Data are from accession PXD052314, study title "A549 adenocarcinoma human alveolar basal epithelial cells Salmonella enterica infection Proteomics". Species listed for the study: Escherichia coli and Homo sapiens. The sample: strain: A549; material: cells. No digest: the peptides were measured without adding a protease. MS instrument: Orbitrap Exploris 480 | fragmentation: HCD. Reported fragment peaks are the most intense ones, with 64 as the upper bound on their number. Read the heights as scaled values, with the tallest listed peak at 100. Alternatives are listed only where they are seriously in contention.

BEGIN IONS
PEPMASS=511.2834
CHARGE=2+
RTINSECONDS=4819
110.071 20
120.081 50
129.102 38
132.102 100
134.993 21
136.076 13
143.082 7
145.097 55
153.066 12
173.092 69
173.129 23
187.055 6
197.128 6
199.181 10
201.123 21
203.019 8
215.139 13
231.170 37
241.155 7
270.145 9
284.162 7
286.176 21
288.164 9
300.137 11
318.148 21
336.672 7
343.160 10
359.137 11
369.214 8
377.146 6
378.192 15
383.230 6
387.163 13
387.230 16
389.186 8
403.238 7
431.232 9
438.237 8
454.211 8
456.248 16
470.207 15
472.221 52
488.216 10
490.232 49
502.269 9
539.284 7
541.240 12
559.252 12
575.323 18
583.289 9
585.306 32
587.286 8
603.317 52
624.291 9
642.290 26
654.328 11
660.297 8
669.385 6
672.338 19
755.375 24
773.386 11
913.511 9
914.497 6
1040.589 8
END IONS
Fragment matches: 132.102 -> y1, 145.097 -> a2, 173.092 -> b2, 173.129 -> internal LS-28, 197.128 -> internal IT-18, 201.123 -> internal LS, 215.139 -> internal IT, 231.170 -> y2, 286.176 -> b3, 300.137 -> internal ITC-18, 318.148 -> internal ITC, 369.214 -> b4-18, 389.186 -> internal AITC, 431.232 -> internal ITCL, 472.221 -> b5-18, 490.232 -> b5, 575.323 -> a6, 585.306 -> b6-18, 603.317 -> b6, 672.338 -> b7-18, 773.386 -> b8-18
ID: TAITCLSTVL
Confidence: 0.99
Next best: none in contention
Modifications: none
Calculated mass: 1020.5525 Da
Explained intensity: 54%
Bonds covered: 6 of 9
Protein's organism: Homo sapiens
Order not fixed by the main ion series: T1-A2, T4-C5, S7-T8